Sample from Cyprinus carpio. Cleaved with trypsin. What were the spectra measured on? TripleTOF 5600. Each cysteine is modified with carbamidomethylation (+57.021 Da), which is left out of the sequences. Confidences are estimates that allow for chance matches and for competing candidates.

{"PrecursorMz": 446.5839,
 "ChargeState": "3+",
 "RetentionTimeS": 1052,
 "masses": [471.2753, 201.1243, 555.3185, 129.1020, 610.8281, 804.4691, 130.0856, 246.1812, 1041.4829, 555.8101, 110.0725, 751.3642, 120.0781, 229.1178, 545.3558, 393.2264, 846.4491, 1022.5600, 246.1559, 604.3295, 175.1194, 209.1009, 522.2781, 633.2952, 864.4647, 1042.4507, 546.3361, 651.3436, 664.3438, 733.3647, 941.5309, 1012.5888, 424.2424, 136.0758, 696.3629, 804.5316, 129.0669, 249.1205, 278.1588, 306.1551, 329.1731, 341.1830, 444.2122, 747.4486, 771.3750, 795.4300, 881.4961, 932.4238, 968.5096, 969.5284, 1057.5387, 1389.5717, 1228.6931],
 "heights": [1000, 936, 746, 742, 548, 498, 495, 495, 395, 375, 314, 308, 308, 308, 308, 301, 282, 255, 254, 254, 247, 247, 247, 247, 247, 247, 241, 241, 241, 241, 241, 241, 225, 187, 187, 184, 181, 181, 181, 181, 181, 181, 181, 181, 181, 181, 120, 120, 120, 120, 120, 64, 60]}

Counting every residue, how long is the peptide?
Length: 13 residues.

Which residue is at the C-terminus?
Lysine (K)

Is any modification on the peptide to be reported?
Negative.

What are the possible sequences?
VEPAHGTTVSLVK (99%)

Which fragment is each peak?
Imm-H = 110.0725 | y1-18 = 129.1020 | y1-17 = 130.0856 | a2 = 201.1243 | AH internal = 209.1009 | b2 = 229.1178 | y2 = 246.1812 | PAH internal = 306.1551 | y9^2 = 471.2753 | y5 = 545.3558 | y11^2 = 555.3185 | y12-18^2 = 610.8281 | y7 = 747.4486 | y8 = 804.4691 | y9 = 941.5309 | y10 = 1012.5888

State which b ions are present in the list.
b2.

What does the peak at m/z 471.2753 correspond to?
Ion y9^2 is the peak at m/z 471.2753: the last 9 residues (HGTTVSLVK), charge 2+.

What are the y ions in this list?
y2, y5, y7, y8, y9, y10 and y11.

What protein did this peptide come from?
B-cadherin-like (LOC109085985, A0A9Q9XRP0), residues 539 to 551 (not unique: other genes encoding it, 2).